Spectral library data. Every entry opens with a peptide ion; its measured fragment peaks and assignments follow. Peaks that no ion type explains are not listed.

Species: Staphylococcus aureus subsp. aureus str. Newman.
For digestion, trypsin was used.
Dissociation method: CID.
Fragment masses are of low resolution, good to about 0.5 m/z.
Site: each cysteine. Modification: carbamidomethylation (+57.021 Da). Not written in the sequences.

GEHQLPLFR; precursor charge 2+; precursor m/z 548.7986
306.12 : 120 = b3-H2O
322.28 : 26 = y2
324.12 : 123 = b3
417.22 : 25 = y3-H2O
452.16 : 170 = b4
453.15 : 32 = b4 M+1
455.81 : 999 = y7 2+
515.26 : 56 = y4-NH3
532.33 : 554 = y4
533.33 : 105 = y4 M+1
537.28 : 56 = a5
539.59 : 147 = prec-H2O 2+
565.31 : 222 = b5
566.30 : 24 = b5 M+1
645.40 : 383 = y5
646.45 : 76 = y5 M+1
773.43 : 380 = y6
774.45 : 94 = y6 M+1
910.60 : 25 = y7
922.50 : 36 = b8
Estimated probability: 99%

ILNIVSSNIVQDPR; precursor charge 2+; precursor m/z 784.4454
272.18 : 405 = y2
341.24 : 145 = b3
387.24 : 197 = y3
426.33 : 65 = a4
454.37 : 81 = b4
515.28 : 283 = y4
525.49 : 51 = a5
536.40 : 82 = b5-NH3
553.41 : 188 = b5
614.41 : 389 = y5
640.48 : 52 = b6
727.58 : 109 = b7 or y6
775.16 : 427 = prec-H2O 2+
841.46 : 270 = y7 or b8
928.69 : 302 = y8
937.59 : 123 = b9-NH3
954.65 : 371 = b9
998.69 : 78 = y9-NH3
1015.60 : 999 = y9
1035.69 : 54 = b10-H2O
1036.75 : 108 = b10-NH3
1053.79 : 245 = b10
1114.66 : 602 = y10
1163.88 : 55 = b11-H2O
1181.81 : 471 = b11
1227.81 : 65 = y11
1279.88 : 71 = b12-NH3
1296.85 : 428 = b12
Estimated probability: 99%

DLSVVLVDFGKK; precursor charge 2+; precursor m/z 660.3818
201.11 : 145 = a2
229.08 : 74 = b2
298.21 : 374 = b3-H2O
316.27 : 104 = b3
332.17 : 50 = y3
397.18 : 331 = b4-H2O
415.13 : 97 = b4
453.51 : 60 = y8 2+
479.35 : 563 = y4
480.43 : 130 = y4 M+1
486.36 : 72 = a5
496.31 : 211 = b5-H2O
502.83 : 89 = y9 2+
514.41 : 213 = b5
546.56 : 720 = y10 2+
594.33 : 443 = y5
595.39 : 153 = y5 M+1
603.07 : 228 = y11 2+
609.45 : 112 = b6-H2O
651.68 : 353 = prec-H2O 2+
693.43 : 584 = y6
694.46 : 178 = y6 M+1
726.50 : 121 = b7
727.54 : 58 = b7 M+1
806.51 : 827 = y7
807.63 : 389 = y7 M+1
841.60 : 58 = b8
905.60 : 999 = y8
906.62 : 493 = y8 M+1
1004.67 : 152 = y9
1091.80 : 226 = y10
1092.80 : 151 = y10 M+1
Estimated probability: 99%

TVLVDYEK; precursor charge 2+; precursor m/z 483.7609
173.07 : 175 = a2
201.02 : 177 = b2
314.24 : 35 = b3
413.23 : 27 = b4
439.31 : 26 = y3
474.87 : 62 = prec-H2O 2+
554.26 : 63 = y4
653.32 : 132 = y5
766.44 : 999 = y6
767.55 : 12 = y6 M+1
Estimated probability: 99%